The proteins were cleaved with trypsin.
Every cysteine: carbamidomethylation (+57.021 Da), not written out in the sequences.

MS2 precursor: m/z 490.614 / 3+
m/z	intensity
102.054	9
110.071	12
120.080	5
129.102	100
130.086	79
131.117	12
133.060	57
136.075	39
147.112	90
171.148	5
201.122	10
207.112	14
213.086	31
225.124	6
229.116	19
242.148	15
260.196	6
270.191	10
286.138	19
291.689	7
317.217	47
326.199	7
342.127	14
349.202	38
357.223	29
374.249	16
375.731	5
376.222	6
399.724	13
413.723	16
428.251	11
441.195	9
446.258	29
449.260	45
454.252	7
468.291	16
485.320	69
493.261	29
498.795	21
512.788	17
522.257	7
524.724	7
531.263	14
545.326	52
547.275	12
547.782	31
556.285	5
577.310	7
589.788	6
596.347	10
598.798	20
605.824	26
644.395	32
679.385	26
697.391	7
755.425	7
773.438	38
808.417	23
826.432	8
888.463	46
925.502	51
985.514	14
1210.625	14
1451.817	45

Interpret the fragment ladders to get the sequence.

Charge 3+ and m/z 490.614 put the neutral mass of the precursor at 1468.820 Da.

y ions: C-terminus first, starting mass water plus a proton (19.018):
y1 147.112: +128.094 = K
y2 260.196: +113.084 = L/I
y3 317.217: +57.021 = G
y4 446.258: +129.041 = E
y5 545.326: +99.068 = V
y6 644.395: +99.069 = V
y7 773.438: +129.043 = E
y8 888.463: +115.025 = D
y9 985.514: +97.051 = P
What is left from the last y ion to MH+: 484.31 = an unread stretch

b ions in order from the N-terminus, measured from a proton (1.007):
b2 270.191: +269.184 = possibly L/I + R (order not shown)
b3 357.223: +87.032 = S
b4 485.320: +128.097 = K
b6 697.391: +212.071 = possibly D + P (order not shown)
b7 826.432: +129.041 = E
b8 925.502: +99.070 = V
b(n) 1210.625: +285.123 = an unread stretch
How far from the last b ion to MH+ minus water? 241.19 = possibly K + L/I (order not shown)

These singly charged ions give only part of the sequence: <269.184>SKPDEVVEGLK. I and L are not distinguished.

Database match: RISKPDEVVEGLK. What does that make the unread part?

269.184 = RI (calculated 269.185)
The peptide's calculated mass is 1468.825 Da.

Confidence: near certain
Peak identities: 147.112: y1; 260.196: y2; 317.217: y3; 446.258: y4; 545.326: y5; 644.395: y6; 773.438: y7; 888.463: y8; 985.514: y9; 493.261: y9^2+; 270.191: b2; 357.223: b3; 485.320: b4; 291.689: b5^2+; 697.391: b6; 349.202: b6^2+; 826.432: b7; 413.723: b7^2+; 925.502: b8; 512.788: b9^2+; 577.310: b10^2+; 1210.625: b11; 605.824: b11^2+; 129.102: y1-H2O; 130.086: y1-NH3; 428.251: y4-H2O; 755.425: y7-H2O; 468.291: b4-NH3; 679.385: b6-H2O; 454.252: b8-H2O^2+; 201.122: IS internal; 213.086: PD internal; 229.116: EV internal; 286.138: VEG internal; 342.127: PDE internal; 441.195: PDEV internal; 102.054: imm. E